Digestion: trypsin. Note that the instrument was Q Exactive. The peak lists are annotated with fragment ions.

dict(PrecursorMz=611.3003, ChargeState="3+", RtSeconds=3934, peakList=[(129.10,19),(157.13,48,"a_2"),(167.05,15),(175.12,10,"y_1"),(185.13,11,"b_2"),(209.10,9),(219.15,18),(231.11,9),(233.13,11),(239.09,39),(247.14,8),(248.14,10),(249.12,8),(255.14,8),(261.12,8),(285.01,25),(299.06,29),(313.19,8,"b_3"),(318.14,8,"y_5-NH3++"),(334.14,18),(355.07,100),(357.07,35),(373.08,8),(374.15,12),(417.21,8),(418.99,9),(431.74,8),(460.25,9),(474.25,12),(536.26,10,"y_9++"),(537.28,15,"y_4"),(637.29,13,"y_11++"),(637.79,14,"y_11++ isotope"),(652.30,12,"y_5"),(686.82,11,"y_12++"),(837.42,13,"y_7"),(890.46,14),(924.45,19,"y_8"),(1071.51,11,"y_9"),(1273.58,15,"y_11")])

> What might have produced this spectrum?
1. AIQFVSDFSGKDFQSR (firm)

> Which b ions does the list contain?
b2 and b3.